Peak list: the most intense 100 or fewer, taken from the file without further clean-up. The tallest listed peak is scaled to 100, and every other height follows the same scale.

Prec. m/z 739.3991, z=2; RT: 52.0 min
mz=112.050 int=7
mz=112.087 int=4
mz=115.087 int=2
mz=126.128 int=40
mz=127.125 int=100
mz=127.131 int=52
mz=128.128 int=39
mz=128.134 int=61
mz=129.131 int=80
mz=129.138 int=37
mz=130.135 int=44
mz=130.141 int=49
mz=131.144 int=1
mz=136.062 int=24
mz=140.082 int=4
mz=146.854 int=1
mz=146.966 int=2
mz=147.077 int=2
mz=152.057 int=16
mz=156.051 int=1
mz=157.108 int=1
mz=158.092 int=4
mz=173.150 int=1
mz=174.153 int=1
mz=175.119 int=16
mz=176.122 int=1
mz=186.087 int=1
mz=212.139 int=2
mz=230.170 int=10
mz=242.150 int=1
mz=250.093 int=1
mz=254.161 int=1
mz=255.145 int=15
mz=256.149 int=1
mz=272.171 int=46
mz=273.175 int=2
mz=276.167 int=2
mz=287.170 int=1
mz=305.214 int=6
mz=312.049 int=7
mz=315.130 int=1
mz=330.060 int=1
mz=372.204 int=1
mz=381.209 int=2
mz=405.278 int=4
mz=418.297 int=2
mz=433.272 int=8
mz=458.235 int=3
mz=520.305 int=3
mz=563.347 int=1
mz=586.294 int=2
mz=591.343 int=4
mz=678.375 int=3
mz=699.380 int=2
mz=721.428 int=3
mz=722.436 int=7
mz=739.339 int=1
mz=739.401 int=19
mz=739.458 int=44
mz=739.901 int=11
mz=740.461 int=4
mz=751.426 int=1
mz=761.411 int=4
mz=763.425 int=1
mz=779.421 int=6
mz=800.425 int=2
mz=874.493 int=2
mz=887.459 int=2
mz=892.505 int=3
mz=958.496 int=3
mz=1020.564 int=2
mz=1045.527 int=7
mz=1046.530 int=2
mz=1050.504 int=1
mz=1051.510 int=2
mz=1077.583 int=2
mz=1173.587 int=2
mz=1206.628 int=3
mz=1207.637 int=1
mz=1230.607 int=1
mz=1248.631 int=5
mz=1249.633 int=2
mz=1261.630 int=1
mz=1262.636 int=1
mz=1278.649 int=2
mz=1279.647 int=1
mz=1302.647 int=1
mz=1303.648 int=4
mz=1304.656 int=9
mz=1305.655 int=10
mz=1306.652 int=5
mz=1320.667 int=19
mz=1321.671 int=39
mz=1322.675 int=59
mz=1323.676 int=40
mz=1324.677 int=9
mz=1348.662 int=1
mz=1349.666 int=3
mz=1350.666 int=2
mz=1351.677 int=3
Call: (tmtpro)-QSASTLQGEPR (prob. 0.99)
Calculated monoisotopic mass: 1476.7857 Da
Matched intensity: 65%
Protein: Isoform Beta of cGMP-dependent protein kinase 1 (PRKG1, Q13976-2)
Protein's organism: Homo sapiens
Measured neutral mass: 1476.784 Da
Order not shown by the fragments: none
Interpreted peaks: 112.087 (R-NH3 immonium); 126.128 (reporter ion); 127.125 (reporter ion); 127.131 (reporter ion); 128.128 (reporter ion); 128.134 (reporter ion); 129.131 (reporter ion); 129.138 (reporter ion); 130.135 (reporter ion); 130.141 (reporter ion); 131.144 (reporter ion); 157.108 (y_1-H2O); 158.092 (y_1-NH3); 175.119 (y_1); 176.122 (y_1 M+1); 254.161 (y_2-H2O); 255.145 (y_2-NH3); 256.149 (y_2-NH3 M+1); 272.171 (y_2); 273.175 (y_2 M+1); 305.214 (whole tag); 315.130 (internal-QGE); 405.278 (a_1); 433.272 (b_1); 458.235 (y_4); 520.305 (b_2); 563.347 (a_3); 586.294 (y_5); 591.343 (b_3); 678.375 (b_4); 699.380 (y_6); 739.401 (parent++); 739.901 (parent++ M+1); 751.426 (a_5); 761.411 (b_5-H2O); 779.421 (b_5); 800.425 (y_7); 874.493 (b_6-H2O); 887.459 (y_8); 892.505 (b_6); 958.496 (y_9); 1020.564 (b_7); 1045.527 (y_10); 1046.530 (y_10 M+1); 1077.583 (b_8); 1206.628 (b_9); 1207.637 (b_9 M+1)

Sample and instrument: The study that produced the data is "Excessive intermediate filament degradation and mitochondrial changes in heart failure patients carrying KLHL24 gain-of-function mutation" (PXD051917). Sample source (organism): Homo sapiens. Proteolysis was carried out with trypsin. Instrument: Orbitrap Exploris 480 (fragmentation by HCD).